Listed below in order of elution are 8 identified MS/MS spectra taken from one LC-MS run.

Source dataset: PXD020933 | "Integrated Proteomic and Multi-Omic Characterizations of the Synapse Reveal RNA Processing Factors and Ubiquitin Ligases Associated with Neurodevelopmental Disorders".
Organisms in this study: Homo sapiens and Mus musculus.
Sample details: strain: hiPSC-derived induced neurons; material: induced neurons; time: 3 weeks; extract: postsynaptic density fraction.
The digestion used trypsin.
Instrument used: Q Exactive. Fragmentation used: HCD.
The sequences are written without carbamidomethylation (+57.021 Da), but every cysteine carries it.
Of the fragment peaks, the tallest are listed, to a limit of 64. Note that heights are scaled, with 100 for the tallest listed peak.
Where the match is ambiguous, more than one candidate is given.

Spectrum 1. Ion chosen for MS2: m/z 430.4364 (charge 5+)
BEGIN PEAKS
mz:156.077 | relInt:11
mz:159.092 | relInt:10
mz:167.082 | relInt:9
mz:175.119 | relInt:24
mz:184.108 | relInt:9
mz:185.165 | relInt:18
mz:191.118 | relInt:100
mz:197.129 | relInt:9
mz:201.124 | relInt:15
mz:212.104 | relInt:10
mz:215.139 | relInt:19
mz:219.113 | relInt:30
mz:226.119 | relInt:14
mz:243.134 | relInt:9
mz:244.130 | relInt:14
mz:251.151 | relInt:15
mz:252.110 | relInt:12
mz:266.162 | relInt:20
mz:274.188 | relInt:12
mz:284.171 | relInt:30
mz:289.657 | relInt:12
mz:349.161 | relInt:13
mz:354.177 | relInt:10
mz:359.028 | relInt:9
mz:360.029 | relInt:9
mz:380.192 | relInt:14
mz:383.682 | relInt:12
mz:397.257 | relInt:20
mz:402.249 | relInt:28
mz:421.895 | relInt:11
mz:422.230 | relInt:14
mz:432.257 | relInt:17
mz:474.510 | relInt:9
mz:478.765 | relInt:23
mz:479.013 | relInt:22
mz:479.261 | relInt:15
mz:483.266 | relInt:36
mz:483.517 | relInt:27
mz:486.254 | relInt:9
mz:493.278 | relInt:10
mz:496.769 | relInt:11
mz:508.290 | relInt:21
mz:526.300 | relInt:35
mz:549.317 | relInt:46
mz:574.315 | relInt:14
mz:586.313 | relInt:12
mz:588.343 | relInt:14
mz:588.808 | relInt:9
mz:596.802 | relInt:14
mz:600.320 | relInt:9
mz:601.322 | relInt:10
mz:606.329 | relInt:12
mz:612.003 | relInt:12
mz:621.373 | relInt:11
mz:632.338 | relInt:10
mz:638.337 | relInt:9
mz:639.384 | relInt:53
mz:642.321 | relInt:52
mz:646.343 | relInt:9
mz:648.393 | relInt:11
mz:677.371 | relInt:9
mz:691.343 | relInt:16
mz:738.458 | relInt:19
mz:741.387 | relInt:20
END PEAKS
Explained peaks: a2 (191.12) | b2 (219.11) | y2-H2O (266.16) | y2 (284.17) | internal-PNH (349.16) | internal-ELH (380.19) | y3 (397.26) | internal-LEDK (486.25) | internal-IELH (493.28) | y4-H2O (508.29) | y4 (526.30) | y5-H2O (621.37) | y5 (639.38) | y6 (738.46)
Ranking:
#1 FAPNHTKELEDKVIELHK: 90%
Molecular formula: C97H154N26O29; Theoretical neutral mass: 2147.1375 Da; Share of listed intensity explained: 34%

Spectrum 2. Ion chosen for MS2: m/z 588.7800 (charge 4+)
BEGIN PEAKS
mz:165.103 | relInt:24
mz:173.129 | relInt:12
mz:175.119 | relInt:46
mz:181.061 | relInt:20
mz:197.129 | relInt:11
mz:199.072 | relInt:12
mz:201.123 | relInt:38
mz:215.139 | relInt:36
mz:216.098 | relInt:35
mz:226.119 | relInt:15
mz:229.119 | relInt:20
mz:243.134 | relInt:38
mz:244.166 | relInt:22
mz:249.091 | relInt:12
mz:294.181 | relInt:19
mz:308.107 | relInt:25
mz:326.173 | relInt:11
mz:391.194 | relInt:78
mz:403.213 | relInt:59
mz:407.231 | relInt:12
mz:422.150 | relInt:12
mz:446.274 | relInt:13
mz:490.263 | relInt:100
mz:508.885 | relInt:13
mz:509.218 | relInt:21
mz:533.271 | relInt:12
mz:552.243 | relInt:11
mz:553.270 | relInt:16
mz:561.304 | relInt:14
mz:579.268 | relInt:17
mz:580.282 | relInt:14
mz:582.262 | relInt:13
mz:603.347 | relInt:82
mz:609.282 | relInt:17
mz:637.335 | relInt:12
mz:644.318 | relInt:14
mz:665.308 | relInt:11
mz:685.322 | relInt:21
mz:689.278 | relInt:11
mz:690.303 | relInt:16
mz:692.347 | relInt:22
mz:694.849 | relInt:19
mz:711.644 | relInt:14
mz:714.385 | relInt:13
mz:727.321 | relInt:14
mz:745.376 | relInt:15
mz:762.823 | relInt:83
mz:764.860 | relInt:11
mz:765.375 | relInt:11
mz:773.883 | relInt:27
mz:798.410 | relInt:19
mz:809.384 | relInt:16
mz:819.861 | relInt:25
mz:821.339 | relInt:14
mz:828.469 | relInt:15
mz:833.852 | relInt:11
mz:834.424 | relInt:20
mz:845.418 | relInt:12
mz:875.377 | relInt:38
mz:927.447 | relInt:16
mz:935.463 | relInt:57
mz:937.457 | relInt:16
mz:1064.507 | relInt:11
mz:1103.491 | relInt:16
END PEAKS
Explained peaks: y1 (175.12) | b2 (308.11) | y3 (391.19) | b3 (422.15) | y4 (490.26) | b12^3 (508.89) | b12^3 iso1 (509.22) | y5 (603.35) | y16^3 (644.32) | y6-NH3 (714.39) | b12^2 (762.82) | b14^2 (875.38)
Ranking:
#1 FCNPGKEYRPCDPQLVSER: 90%
Molecular formula: C100H154N30O32S2; Theoretical neutral mass: 2351.0787 Da; Share of listed intensity explained: 35%

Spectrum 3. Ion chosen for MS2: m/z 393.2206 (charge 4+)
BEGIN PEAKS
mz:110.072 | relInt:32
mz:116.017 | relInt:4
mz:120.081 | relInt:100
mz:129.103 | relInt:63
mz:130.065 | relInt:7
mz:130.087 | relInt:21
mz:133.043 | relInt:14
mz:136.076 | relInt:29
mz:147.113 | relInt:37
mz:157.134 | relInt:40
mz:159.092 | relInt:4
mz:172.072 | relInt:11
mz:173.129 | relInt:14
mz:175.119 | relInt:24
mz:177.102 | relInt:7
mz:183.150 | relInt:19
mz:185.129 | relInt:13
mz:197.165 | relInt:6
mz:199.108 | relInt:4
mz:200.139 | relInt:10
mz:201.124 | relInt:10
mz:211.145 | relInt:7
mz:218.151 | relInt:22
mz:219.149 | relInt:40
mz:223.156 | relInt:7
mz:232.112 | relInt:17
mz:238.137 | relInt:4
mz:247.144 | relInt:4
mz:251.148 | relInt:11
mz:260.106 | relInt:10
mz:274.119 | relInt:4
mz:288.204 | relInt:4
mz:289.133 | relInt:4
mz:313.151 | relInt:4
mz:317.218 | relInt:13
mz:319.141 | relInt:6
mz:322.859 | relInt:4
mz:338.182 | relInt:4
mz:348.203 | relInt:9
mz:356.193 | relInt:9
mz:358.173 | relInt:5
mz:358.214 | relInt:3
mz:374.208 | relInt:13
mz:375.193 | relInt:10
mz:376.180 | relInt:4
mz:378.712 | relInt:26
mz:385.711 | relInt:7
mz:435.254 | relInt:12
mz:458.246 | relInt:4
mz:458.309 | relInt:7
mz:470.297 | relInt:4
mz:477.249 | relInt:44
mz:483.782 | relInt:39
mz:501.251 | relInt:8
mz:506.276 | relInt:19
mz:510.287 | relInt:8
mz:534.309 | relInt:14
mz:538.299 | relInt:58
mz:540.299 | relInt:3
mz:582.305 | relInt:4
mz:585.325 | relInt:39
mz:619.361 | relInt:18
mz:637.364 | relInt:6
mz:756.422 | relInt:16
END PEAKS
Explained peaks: immonium H (110.07) | immonium F (120.08) | y1-H2O (129.10) | y1-NH3 (130.09) | immonium C(cam) (133.04) | y1 (147.11) | a2 (157.13) | b2 (185.13) | internal-NGF (319.14) | y8^3 (322.86) | b4-H2O (338.18) | internal-PLH (348.20) | b4 (356.19) | y6^2 (378.71) | y7^2 (435.25) | y8^2 (483.78) | y4 (506.28) | y9^2 (534.31) | y5 (619.36) | y6 (756.42)
Ranking:
#1 ALNGFTPLHIACKK: 99%
Molecular formula: C71H116N20O18S; Theoretical neutral mass: 1568.8497 Da; Share of listed intensity explained: 49%

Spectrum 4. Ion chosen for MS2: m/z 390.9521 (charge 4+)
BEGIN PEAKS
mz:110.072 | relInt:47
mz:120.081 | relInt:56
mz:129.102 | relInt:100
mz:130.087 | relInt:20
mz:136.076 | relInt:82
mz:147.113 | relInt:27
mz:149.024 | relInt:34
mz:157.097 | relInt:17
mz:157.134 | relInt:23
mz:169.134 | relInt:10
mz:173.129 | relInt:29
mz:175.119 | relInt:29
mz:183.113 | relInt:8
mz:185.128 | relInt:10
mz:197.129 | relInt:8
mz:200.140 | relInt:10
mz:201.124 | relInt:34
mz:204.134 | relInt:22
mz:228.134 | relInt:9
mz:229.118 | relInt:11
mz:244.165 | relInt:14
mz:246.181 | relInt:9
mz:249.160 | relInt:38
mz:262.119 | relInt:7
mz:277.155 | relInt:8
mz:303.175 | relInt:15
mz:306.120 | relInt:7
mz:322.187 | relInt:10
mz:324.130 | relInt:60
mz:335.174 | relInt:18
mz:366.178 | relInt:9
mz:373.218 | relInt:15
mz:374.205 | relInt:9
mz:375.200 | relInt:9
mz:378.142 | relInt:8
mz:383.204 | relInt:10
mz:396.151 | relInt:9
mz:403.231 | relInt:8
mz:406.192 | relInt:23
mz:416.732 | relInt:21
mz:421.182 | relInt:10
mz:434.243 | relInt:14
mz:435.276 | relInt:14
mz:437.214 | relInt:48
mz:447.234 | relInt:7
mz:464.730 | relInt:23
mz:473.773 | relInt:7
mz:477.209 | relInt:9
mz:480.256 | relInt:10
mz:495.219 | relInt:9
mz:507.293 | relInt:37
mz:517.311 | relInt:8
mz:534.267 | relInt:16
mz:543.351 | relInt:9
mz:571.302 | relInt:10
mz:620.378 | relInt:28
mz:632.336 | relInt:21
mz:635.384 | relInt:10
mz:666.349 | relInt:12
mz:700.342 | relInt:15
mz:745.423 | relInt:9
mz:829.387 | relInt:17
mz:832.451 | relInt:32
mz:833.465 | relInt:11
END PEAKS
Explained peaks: immonium H (110.07) | y1-H2O (129.10) | y1-NH3 (130.09) | y1 (147.11) | y2 (204.13) | b3-H2O (306.12) | internal-AHI (322.19) | b3 (324.13) | y3 (335.17) | internal-EHV (366.18) | internal-EEH-H2O (378.14) | internal-EEH (396.15) | y7-H2O^2 (406.19) | y4 (434.24) | b4 (437.21) | y8^2 (464.73) | internal-VEEH (495.22) | b5 (534.27) | y5 (571.30) | y6 (700.34) | y7 (829.39)
Ranking:
#1 DAHIPVVEEHVMGK: 99%
Molecular formula: C68H109N19O21S; Theoretical neutral mass: 1559.7766 Da; Share of listed intensity explained: 40%

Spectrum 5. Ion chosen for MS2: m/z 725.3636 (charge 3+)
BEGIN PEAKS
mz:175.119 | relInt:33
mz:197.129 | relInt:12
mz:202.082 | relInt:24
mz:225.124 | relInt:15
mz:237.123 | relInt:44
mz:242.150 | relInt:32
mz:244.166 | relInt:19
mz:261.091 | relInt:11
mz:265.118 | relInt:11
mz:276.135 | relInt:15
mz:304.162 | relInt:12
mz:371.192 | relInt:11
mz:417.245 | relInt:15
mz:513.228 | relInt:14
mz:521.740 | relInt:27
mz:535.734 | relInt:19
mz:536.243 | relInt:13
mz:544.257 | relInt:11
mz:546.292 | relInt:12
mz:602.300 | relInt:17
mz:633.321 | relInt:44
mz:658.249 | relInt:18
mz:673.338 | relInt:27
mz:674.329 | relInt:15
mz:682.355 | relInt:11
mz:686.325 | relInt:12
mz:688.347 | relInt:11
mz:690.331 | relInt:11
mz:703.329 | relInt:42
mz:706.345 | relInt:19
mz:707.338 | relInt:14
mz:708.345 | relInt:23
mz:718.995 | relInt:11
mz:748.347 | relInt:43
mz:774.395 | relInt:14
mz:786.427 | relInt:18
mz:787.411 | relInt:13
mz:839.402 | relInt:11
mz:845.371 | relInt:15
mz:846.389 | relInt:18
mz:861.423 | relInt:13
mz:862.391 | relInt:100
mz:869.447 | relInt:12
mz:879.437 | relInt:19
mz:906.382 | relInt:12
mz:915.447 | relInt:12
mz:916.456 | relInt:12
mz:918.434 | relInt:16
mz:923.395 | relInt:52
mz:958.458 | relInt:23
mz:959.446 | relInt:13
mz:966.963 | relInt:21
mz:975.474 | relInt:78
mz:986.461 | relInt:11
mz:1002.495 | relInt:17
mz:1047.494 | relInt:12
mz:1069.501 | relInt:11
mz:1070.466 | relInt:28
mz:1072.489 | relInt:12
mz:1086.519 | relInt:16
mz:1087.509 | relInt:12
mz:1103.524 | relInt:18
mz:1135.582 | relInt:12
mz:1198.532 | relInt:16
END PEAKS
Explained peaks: b2-NH3 (225.12) | b2 (242.15) | y2 (244.17) | b3 (371.19) | y5 (602.30) | y6 (673.34) | b13-NH3^2 (686.33) | b7 (786.43) | y8 (915.45) | y8 iso1 (916.46) | y18-NH3^2 (958.46) | y18^2 (966.96) | y9 (1002.50)
Ranking:
#1 LQELSSKADEASELACPTPK: 90%
Molecular formula: C91H152N24O35S; Theoretical neutral mass: 2173.0573 Da; Share of listed intensity explained: 18%

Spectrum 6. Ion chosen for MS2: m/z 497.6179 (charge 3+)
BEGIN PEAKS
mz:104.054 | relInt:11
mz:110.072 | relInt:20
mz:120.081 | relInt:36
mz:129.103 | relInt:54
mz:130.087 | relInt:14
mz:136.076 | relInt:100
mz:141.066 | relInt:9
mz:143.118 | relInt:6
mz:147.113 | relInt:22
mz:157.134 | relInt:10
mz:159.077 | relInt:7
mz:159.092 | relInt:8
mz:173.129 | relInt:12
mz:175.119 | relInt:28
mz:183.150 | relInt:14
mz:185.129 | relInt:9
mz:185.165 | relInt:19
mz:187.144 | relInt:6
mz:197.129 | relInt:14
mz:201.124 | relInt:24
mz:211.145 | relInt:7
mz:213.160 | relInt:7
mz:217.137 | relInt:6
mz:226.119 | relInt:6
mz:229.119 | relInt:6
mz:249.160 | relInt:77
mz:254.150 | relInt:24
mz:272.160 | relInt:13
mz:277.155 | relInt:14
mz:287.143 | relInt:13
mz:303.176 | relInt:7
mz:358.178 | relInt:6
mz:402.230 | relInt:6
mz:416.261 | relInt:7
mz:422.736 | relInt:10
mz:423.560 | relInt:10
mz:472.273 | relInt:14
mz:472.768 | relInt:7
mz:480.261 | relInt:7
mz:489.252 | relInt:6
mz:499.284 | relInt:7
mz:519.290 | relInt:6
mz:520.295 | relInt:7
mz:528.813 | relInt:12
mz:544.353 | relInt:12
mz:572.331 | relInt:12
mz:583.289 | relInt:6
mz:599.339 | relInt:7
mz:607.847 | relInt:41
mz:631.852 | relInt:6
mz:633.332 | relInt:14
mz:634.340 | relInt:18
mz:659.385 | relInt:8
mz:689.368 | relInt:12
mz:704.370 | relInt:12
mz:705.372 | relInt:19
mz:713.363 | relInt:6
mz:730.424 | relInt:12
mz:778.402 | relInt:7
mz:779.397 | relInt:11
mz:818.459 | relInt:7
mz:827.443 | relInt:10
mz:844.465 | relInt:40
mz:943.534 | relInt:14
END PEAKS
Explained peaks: immonium Y (136.08) | internal-AS-H2O (141.07) | internal-IA-CO (157.13) | internal-AS (159.08) | internal-SL-CO (173.13) | y1 (175.12) | internal-IA (185.13) | internal-LV-CO (185.17) | internal-SL (201.12) | internal-LV (213.16) | a2 (249.16) | internal-IAS-H2O (254.15) | internal-IAS (272.16) | b2 (277.16) | y3 (303.18) | y4 (416.26) | y8^2 (422.74) | y9^2 (472.27) | y10-NH3^2 (520.30) | y10^2 (528.81) | y5 (544.35) | y11^2 (572.33) | y12-NH3^2 (599.34) | y12^2 (607.85) | y6 (659.39) | y7 (730.42) | y8-NH3 (827.44) | y8 (844.47) | y9 (943.53)
Ranking:
#1 YIASLVNADKLAGR: 99%
Molecular formula: C66H111N19O20; Theoretical neutral mass: 1489.8253 Da; Share of listed intensity explained: 58%

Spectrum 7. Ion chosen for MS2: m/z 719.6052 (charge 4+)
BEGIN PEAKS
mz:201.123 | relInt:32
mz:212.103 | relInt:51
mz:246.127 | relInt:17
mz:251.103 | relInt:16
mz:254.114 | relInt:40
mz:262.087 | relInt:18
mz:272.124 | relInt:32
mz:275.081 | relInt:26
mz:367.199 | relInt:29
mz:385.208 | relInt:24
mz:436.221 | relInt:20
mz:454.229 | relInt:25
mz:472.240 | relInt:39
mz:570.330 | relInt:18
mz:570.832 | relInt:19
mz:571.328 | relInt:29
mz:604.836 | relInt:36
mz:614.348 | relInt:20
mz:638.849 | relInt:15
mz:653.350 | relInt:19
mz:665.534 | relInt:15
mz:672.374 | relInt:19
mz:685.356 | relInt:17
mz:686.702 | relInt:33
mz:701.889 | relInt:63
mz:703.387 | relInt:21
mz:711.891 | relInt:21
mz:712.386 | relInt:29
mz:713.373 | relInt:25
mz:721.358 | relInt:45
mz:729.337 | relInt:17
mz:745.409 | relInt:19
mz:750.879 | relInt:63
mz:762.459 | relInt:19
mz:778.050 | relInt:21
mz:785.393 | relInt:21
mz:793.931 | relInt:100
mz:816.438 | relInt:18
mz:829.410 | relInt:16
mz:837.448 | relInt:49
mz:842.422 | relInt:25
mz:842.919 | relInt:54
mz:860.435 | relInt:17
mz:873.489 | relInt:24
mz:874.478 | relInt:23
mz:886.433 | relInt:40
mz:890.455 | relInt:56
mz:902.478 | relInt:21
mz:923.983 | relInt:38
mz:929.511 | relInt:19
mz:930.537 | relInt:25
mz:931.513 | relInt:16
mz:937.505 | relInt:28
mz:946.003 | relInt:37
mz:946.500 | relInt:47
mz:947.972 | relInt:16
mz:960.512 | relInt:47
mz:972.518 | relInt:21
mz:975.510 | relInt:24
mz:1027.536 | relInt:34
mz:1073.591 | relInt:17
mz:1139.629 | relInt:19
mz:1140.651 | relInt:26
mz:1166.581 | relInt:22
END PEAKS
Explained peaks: b3-NH3 (254.11) | y9-NH3^2 (472.24) | y19^3 (685.36) | y6 (745.41) | y21^3 (778.05) | y8 (873.49) | y17^2 (902.48) | y18^2 (946.00) | y18^2 iso1 (946.50) | y9 (960.51) | y19^2 (1027.54) | y10 (1073.59) | y21^2 (1166.58)
Ranking:
#1 GVNCIDYYSGGDKPYLISGADDRLVK: 90%
Molecular formula: C126H195N33O42S; Theoretical neutral mass: 2874.3858 Da; Share of listed intensity explained: 21%

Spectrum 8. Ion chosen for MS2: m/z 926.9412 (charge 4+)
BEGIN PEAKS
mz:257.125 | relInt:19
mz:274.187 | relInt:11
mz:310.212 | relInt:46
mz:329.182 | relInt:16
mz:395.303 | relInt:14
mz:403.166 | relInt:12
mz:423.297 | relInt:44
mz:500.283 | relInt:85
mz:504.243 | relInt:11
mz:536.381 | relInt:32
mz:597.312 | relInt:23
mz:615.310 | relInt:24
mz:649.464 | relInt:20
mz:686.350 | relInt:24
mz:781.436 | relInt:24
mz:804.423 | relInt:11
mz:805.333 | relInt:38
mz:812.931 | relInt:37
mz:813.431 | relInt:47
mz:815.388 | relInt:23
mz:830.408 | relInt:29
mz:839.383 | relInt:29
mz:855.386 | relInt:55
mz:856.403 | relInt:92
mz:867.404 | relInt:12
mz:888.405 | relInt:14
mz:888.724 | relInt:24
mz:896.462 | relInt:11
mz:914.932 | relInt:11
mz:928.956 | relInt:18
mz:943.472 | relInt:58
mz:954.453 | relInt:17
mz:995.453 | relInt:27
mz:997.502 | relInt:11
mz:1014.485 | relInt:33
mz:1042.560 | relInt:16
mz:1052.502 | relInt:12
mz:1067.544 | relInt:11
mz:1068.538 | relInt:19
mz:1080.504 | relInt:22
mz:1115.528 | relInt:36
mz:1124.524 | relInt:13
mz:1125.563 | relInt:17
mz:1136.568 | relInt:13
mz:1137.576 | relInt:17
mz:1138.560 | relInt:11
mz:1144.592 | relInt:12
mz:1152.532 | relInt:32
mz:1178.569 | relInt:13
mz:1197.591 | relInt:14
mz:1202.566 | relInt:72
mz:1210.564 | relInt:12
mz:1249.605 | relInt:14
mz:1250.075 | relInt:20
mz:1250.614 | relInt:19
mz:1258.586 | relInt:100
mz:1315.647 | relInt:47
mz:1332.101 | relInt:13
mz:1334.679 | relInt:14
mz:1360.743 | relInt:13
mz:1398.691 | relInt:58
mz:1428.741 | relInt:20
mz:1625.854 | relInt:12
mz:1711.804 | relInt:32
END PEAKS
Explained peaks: internal-KEA (329.18) | internal-LEC (403.17) | y5 (597.31) | b5 (615.31) | b6 (686.35) | y7 (781.44) | b8 (830.41) | y23^3 (839.38) | y15^2 (856.40) | y24^3 (888.41) | y8 (896.46) | y17^2 (995.45) | y9 (997.50) | b10 (1042.56) | y10 (1068.54) | y19^2 (1080.50) | y20-NH3^2 (1115.53) | y21^2 (1152.53) | y11 (1197.59) | y33^3 (1202.57) | y23-NH3^2 (1250.08) | y23^2 (1258.59) | y24^2 (1332.10) | y15 (1711.80)
Ranking:
#1 VLECLASGIVM(+15.99)PDGSGIYDPCEKEATDAIGHLDR: 90%
Molecular formula: C156H250N42O56S3; Theoretical neutral mass: 3703.7168 Da; Share of listed intensity explained: 42%